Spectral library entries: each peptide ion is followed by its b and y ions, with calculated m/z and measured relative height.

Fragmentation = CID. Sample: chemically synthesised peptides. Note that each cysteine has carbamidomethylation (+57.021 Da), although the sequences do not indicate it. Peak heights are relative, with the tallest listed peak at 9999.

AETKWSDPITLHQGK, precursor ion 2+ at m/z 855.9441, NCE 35
[332.193,300] "y3"
[430.230,200] "b4"
[469.252,1200] "y4"
[548.293,100] "y10^2"
[582.336,500] "y5"
[616.309,1100] "b5"
[641.333,200] "y11^2"
[683.383,1100] "y6"
[690.351,500] "b12^2"
[703.341,600] "b6"
[705.380,900] "y12^2"
[754.381,1100] "b13^2"
[755.904,4199] "y13^2"
[782.891,500] "b14^2"
[796.468,200] "y7"
[818.368,7299] "b7"
[820.426,600] "y14^2"
[893.520,9999] "y8"
[1008.547,1200] "y9"
[1028.505,900] "b9"
[1095.579,2700] "y10"
[1129.552,300] "b10"
[1242.636,1100] "b11"
[1281.659,2700] "y11"
[1379.695,800] "b12"

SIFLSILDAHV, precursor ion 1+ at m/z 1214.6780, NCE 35
[441.209,600] "y4"
[461.276,400] "b4"
[548.308,300] "b5"
[554.293,700] "y5"
[661.392,200] "b6"
[667.377,400] "y6"
[754.409,900] "y7"
[774.476,200] "b7"
[867.493,700] "y8"
[889.503,800] "b8"
[960.540,1300] "b9"
[1014.562,900] "y9"
[1097.599,9999] "b10"
[1127.646,200] "y10"

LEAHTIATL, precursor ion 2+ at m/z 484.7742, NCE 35
[226.119,256] "b4^2"
[233.150,5898] "y2"
[243.134,1794] "b2"
[304.187,1538] "y3"
[314.171,256] "b3"
[417.271,513] "y4"
[419.227,7436] "b8^2"
[428.232,1282] "y8^2"
[451.230,513] "b4"
[518.318,256] "y5"
[552.278,513] "b5"
[665.362,4870] "b6"
[726.414,3076] "y7"
[736.399,9999] "b7"
[837.446,9228] "b8"
[855.457,513] "y8"

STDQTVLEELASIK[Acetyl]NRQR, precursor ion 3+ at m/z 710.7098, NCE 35
[304.114,200] "b3"
[432.173,300] "b4"
[472.275,300] "y7^2"
[507.794,200] "y8^2"
[533.220,400] "b5"
[564.336,200] "y9^2"
[628.857,600] "y10^2"
[632.289,400] "b6"
[693.378,1700] "y11^2"
[749.920,6201] "y12^2"
[799.455,1700] "y13^2"
[849.979,5200] "y14^2"
[914.008,2800] "y15^2"
[971.521,9999] "y16^2"

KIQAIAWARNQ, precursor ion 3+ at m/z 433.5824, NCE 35
[147.076,300] "y1"
[185.626,200] "b3^2"
[242.186,200] "b2"
[244.632,1000] "y4^2"
[261.119,500] "y2"
[277.687,1500] "b5^2"
[313.205,3200] "b6^2"
[337.672,9999] "y5^2"
[370.245,700] "b3"
[373.191,3100] "y6^2"
[406.245,4899] "b7^2"
[417.220,4399] "y3"
[441.282,1999] "b4"
[465.251,400] "y8^2"
[488.258,7299] "y4"
[519.814,1100] "b9^2"
[529.281,200] "y9^2"
[554.366,5097] "b5"
[576.835,2199] "b10^2"
[585.823,800] "y10^2"
[625.403,6298] "b6"
[674.337,3501] "y5"
[745.374,1400] "y6"
[811.482,700] "b7"

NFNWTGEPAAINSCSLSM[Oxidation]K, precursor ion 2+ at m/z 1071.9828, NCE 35
[376.162,200] "b3"
[381.180,300] "y3"
[494.264,100] "y4"
[562.241,700] "b4"
[563.765,100] "y10^2"
[581.296,300] "y5"
[647.810,100] "y12^2"
[663.289,400] "b5"
[741.327,300] "y6"
[791.366,100] "y15^2"
[828.359,700] "y7"
[849.353,1800] "b7"
[884.406,600] "y16^2"
[941.427,600] "y17^2"
[942.402,3200] "y8"
[1014.961,300] "y18^2"
[1017.442,600] "b9"
[1055.486,1899] "y9"
[1088.480,400] "b10"
[1126.523,1500] "y10"
[1197.560,200] "y11"
[1201.564,1400] "b11"
[1294.613,9999] "y12"
[1315.607,400] "b12"
[1423.656,600] "y13"
[1480.677,2099] "y14"
[1562.669,200] "b14"
[1581.725,1600] "y15"
[1762.785,300] "b16"
[1767.804,300] "y16"

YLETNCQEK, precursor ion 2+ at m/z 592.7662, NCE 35
[276.155,200] "y2"
[277.155,3200] "b2"
[404.214,400] "y3"
[406.197,1200] "b3"
[454.693,500] "y7^2"
[507.245,500] "b4"
[511.235,600] "y8^2"
[564.245,1200] "y4"
[621.288,300] "b5"
[678.288,1600] "y5"
[779.335,4699] "y6"
[781.319,100] "b6"
[908.378,9999] "y7"
[909.377,3300] "b7"
[1021.462,600] "y8"
[1038.420,300] "b8"

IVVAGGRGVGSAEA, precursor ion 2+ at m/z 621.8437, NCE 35
[219.098,400] "y2"
[290.135,400] "y3"
[327.208,300] "b7^2"
[355.719,500] "b8^2"
[377.167,400] "y4"
[383.265,1100] "b4"
[430.715,200] "y10^2"
[433.764,100] "b10^2"
[434.188,2300] "y5"
[440.287,800] "b5"
[477.280,400] "b11^2"
[497.308,300] "b6"
[512.799,700] "b12^2"
[515.767,400] "y12^2"
[533.257,800] "y6"
[565.302,200] "y13^2"
[577.320,9999] "b13^2"
[590.278,1400] "y7"
[653.409,1100] "b7"
[710.431,400] "b8"
[746.379,400] "y8"
[803.401,1899] "y9"
[809.499,6098] "b9"
[860.422,5400] "y10"
[866.521,1400] "b10"
[953.553,1400] "b11"
[1024.590,1899] "b12"

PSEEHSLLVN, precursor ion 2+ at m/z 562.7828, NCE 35
[185.092,200] "b2"
[232.129,1300] "y2"
[314.135,300] "b3"
[345.213,500] "y3"
[390.680,400] "b7^2"
[443.177,200] "b4"
[447.222,6801] "b8^2"
[458.297,300] "y4"
[470.740,400] "y8^2"
[496.756,9999] "b9^2"
[514.256,300] "y9^2"
[545.329,2400] "y5"
[580.236,900] "b5"
[667.268,500] "b6"
[682.388,300] "y6"
[780.352,1800] "b7"
[811.431,200] "y7"
[893.436,5400] "b8"
[940.473,200] "y8"
[992.505,3899] "b9"
[1027.505,100] "y9"

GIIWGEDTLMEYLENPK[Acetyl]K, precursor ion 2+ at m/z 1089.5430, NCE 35
[317.218,400] "y2"
[414.271,5400] "y3"
[470.276,1800] "b4"
[527.298,1100] "b5"
[528.314,3798] "y4"
[597.297,500] "y9^2"
[653.839,400] "y10^2"
[656.340,1600] "b6"
[657.357,3701] "y5"
[704.363,700] "y11^2"
[761.877,400] "y12^2"
[770.441,5898] "y6"
[771.367,2600] "b7"
[826.398,1100] "y13^2"
[854.909,2600] "y14^2"
[872.415,2500] "b8"
[933.504,6298] "y7"
[947.948,8100] "y15^2"
[985.499,5000] "b9"
[1004.490,6000] "y16^2"
[1016.490,2099] "b17^2"
[1061.032,4299] "y17^2"
[1062.547,7499] "y8"
[1116.539,1999] "b10"
[1193.587,9999] "y9"
[1245.582,2600] "b11"
[1306.671,4099] "y10"
[1407.719,3701] "y11"
[1408.645,5800] "b12"
[1521.729,3000] "b13"
[1522.746,3200] "y12"
[1650.772,4099] "b14"
[1651.788,2099] "y13"
[1708.810,3601] "y14"
[1764.815,3200] "b15"
[1861.868,400] "b16"
[1894.889,1000] "y15"

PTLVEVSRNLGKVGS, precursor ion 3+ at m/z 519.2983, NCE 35
[199.108,1059] "b2"
[312.192,588] "b3"
[390.235,118] "y4"
[411.260,706] "b4"
[415.746,235] "y8^2"
[441.756,706] "b8^2"
[447.256,1059] "y5"
[459.262,2118] "y9^2"
[498.777,1177] "b9^2"
[508.796,1294] "y10^2"
[540.303,1059] "b5"
[555.319,588] "b10^2"
[560.340,235] "y6"
[573.317,3999] "y11^2"
[622.852,5175] "y12^2"
[639.371,471] "b6"
[647.878,588] "b12^2"
[674.383,588] "y7"
[679.394,9999] "y13^2"
[697.412,353] "b13^2"
[725.922,588] "b14^2"
[726.403,1177] "b7"
[729.917,9057] "y14^2"
[917.516,118] "y9"

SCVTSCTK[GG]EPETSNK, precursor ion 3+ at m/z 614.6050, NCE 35
[248.070,1999] "b2"
[261.156,300] "y2"
[338.169,2199] "y6^2"
[347.138,900] "b3"
[348.188,300] "y3"
[402.690,300] "y7^2"
[448.186,700] "b4"
[449.235,900] "y4"
[519.721,700] "b8^2"
[523.759,1300] "y8^2"
[535.218,200] "b5"
[574.283,600] "y9^2"
[578.278,1500] "y5"
[584.242,4099] "b9^2"
[632.768,300] "b10^2"
[654.298,1000] "y10^2"
[675.331,6000] "y6"
[695.249,100] "b6"
[697.814,2199] "y11^2"
[748.338,7201] "y12^2"
[791.330,300] "b13^2"
[796.296,400] "b7"
[797.872,9999] "y13^2"
[804.373,1700] "y7"
[848.351,300] "b14^2"
[877.888,200] "y14^2"
[1038.434,200] "b8"
[1046.511,200] "y8"
[1167.477,700] "b9"